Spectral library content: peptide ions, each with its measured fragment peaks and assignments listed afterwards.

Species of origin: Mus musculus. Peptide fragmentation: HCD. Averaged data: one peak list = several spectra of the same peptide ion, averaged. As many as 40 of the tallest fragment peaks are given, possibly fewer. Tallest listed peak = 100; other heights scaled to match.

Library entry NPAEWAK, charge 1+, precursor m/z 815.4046
129.102 7 y(1)-H2O
147.112 10 y(1)
159.090 8 imm(W)
184.107 8 a(2)
195.075 7
212.101 42 b(2)
218.148 13 y(2)
256.164 8
265.128 13
266.111 15
283.138 27 b(3)
298.139 24 PAE internal
378.126 6
384.185 10 a(4)
387.161 8 AEW internal
394.168 9 b(4)-H2O
395.153 31 b(4)-NH3
404.226 81 y(3)
412.180 100 b(4)
438.197 6
484.216 11 PAEW internal
515.259 13 y(4)-H2O
533.268 41 y(4)
553.237 8
555.253 11 PAEWA internal
570.263 24 a(5)
581.231 24 b(5)-NH3
598.257 36 b(5)
604.305 16 y(5)
652.268 19 b(6)-NH3
669.294 37 b(6)
701.357 42 y(6)
797.385 18 parent-H2O
798.374 33 parent-NH3
846.375 11
933.406 14
1004.444 15
1132.502 14
1233.548 10
1304.586 6
Match confidence: 0.99